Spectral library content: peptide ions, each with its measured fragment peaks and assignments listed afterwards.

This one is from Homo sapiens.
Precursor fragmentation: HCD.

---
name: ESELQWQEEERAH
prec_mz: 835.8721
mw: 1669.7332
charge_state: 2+
Mz: [102.055,108.745,110.071,129.102,130.049,133.043,133.395,156.032,156.077,175.960,189.087,199.071,199.180,212.647,217.081,242.151,243.135,299.171,300.120,328.114,346.124,383.216,418.366,425.205,430.981,431.216,432.030,441.197,458.224,459.206,476.240,512.260,525.893,528.483,539.033,542.746,569.260,587.269,641.296,684.042,770.343,771.362,773.358,880.392,881.387,898.400,984.850,1049.454,1067.469,1084.477,1195.521,1196.547,1209.640,1212.535,1242.527,1325.604,1404.707,1405.721,1440.276,1444.663,1454.684,1481.928,1487.693,1515.704]
intensity: [0.09,0.03,0.06,0.04,0.04,0.03,0.03,0.03,0.21,0.03,0.03,0.11,0.05,0.03,0.09,0.07,0.05,0.08,0.04,0.22,0.35,0.11,0.03,0.04,0.03,0.06,0.03,0.12,0.05,0.13,0.07,0.04,0.03,0.03,0.03,0.03,0.06,0.11,0.16,0.03,0.30,0.06,0.05,0.05,0.10,0.47,0.03,0.03,0.05,1.00,0.15,0.09,0.04,0.40,0.03,0.15,0.05,0.05,0.03,0.04,0.05,0.03,0.06,0.08]
ann: ["a1",null,"imm(H)",null,null,null,null,null,"y1",null,"a2","b2-H2O",null,null,"b2","internal LQ","internal EL",null,null,"b3-H2O","b3","y3",null,null,null,"a4",null,"b4-H2O","internal SELQ","b4",null,"y4",null,null,null,"y8²⁺","b5-H2O","b5","y5",null,"y6","y12²⁺","b6","y7-H2O","y7-NH3","y7",null,null,"y8-NH3","y8","y9-NH3",null,null,"y9",null,"y10",null,null,null,null,"y11",null,null,null]
Reliability: 99%

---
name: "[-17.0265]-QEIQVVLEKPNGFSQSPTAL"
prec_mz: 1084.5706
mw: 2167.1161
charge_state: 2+
Mz: [129.103,136.076,171.113,173.093,181.098,199.109,203.140,228.135,242.151,243.135,252.135,268.130,270.146,304.188,326.172,339.166,354.167,357.178,371.194,383.230,401.241,454.231,482.226,488.274,544.290,553.300,581.295,673.332,680.363,703.360,718.312,759.377,786.417,793.448,829.391,846.415,884.452,885.474,888.428,922.492,975.456,997.431,1001.503,1070.542,1071.523,1088.542,1100.562,1118.551,1155.540,1187.602,1246.650,1357.684,1358.681,1375.699,1471.759,1488.778,1587.837,1588.837,1680.871,1749.885,1750.910,1751.865,1767.890,1768.903]
intensity: [0.04,0.04,0.06,0.04,0.09,0.14,0.04,0.04,0.26,0.03,0.11,0.04,0.10,0.03,0.09,0.04,0.25,0.07,0.11,0.05,0.55,0.07,0.79,0.19,0.06,0.17,1.00,0.04,0.50,0.05,0.05,0.08,0.06,0.13,0.04,0.15,0.04,0.04,0.03,0.03,0.06,0.04,0.06,0.06,0.04,0.10,0.05,0.17,0.04,0.07,0.16,0.05,0.07,0.11,0.04,0.23,0.11,0.13,0.05,0.04,0.05,0.04,0.08,0.09]
ann: [null,null,"internal PT-CO","internal TA","internal PT-H2O","internal PT","y2","internal QV","internal IQ","internal EI","internal PTA-H2O",null,"internal PTA","y3","a3",null,"b3","internal SPTA","internal EIQ","y4-H2O","y4","a4","b4","y5",null,"a5","b5",null,"b6","y7",null,null,null,"b7",null,null,"b16²⁺",null,null,"b8",null,null,null,null,null,null,null,"y11",null,null,"y12","y13-H2O","y13-H2O M+1","y13","y14-NH3","y14","y15","y15 M+1","b15","b16-H2O",null,null,"b16","b16 M+1"]
Reliability: 99%

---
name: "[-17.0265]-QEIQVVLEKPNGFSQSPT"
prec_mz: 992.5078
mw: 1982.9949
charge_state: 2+
Mz: [129.103,136.076,157.098,185.092,200.140,213.087,216.099,217.119,228.135,242.150,253.120,286.140,302.113,303.129,304.151,326.172,354.167,371.194,376.150,454.233,465.199,482.226,519.244,544.294,553.300,563.273,581.294,680.362,700.312,718.316,759.380,786.416,793.452,829.392,846.411,917.406,922.503,934.429,957.443,975.452,1002.501,1062.527,1066.508,1070.522,1071.523,1088.544,1100.571,1174.558,1187.612,1188.602,1191.568,1286.673,1287.648,1304.653,1386.699,1403.717,1404.725,1405.710,1502.769,1503.789,1681.857,1750.884,1767.875,1768.888]
intensity: [0.04,0.08,0.04,0.08,0.04,0.10,0.04,0.92,0.04,0.25,0.05,0.08,0.07,0.04,0.29,0.09,0.26,0.11,0.09,0.06,0.09,0.88,0.04,0.05,0.15,0.06,1.00,0.43,0.04,0.05,0.06,0.04,0.07,0.04,0.17,0.04,0.04,0.20,0.04,0.07,0.04,0.20,0.05,0.04,0.05,0.13,0.04,0.06,0.07,0.07,0.13,0.05,0.05,0.34,0.05,0.20,0.22,0.09,0.04,0.05,0.04,0.04,0.05,0.07]
ann: [null,null,"internal SP-CO","internal SP","internal QV-CO","a2","internal SQ","y2","internal QV","internal IQ",null,"y3-H2O",null,"internal SQS","y3","a3","b3","internal EIQ",null,"a4","b4-NH3","b4","y5",null,"a5",null,"b5","b6",null,null,null,null,"b7",null,null,"y9-NH3",null,"y9",null,null,null,"y10",null,null,null,null,null,null,null,null,"y11",null,null,"y12","y13-NH3","y13","y13 M+1",null,null,null,null,"b16-NH3",null,null]
Reliability: 99%